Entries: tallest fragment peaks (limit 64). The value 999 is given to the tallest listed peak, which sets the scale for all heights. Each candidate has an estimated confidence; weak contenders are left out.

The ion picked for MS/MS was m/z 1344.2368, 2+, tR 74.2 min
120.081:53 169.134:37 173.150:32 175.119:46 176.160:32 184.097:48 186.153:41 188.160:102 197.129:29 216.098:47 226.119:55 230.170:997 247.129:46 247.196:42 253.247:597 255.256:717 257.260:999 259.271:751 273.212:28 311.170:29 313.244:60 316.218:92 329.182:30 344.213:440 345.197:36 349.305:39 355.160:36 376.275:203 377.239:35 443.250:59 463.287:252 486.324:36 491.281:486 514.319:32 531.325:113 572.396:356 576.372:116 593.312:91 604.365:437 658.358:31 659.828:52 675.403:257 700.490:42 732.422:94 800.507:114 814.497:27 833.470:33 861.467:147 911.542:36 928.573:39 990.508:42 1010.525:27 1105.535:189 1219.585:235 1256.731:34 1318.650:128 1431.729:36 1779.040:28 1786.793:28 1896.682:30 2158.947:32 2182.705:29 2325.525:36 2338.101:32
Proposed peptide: (tmt)-NFLAGEEDNVISQIQK(succ)PVK(tmt)
Confidence: good, 90%
PTMs: a TMT 6/10/11-plex tag on the N-terminus, succinylation on K16 and a TMT 6/10/11-plex tag on K19
Elemental formula: C114[13C]8H197N27[15N]2O38
Theoretical neutral mass: 2686.4583 Da
Precursor error: +0.3 ppm
Bond coverage: 15 of 18
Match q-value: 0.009
Order taken from the database: S12-I14, P17-V18
Peak identities: y1 376.275; y3 572.396; y4 800.507; y5 928.573; y8 1256.731; b1 344.213; b2 491.281; b3 604.365; b4 675.403; b5 732.422; b6 861.467; b7 990.508; b8 1105.535; b9 1219.585; b10 1318.650; b11 1431.729; y5-NH3 911.542; a1 316.218; a2 463.287; a3 576.372; a6 833.470; int. PV-CO 169.134; int. PV 197.129; int. SQ 216.098; int. ISQ-H2O 311.170; int. ISQ 329.182; imm F 120.081; whole tag 230.170

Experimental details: The sample was obtained from Lathyrus oleraceus subsp. oleraceus. The sample: material: seed protein isolate. Proteolysis was carried out with trypsin. What were the spectra measured on? Q Exactive.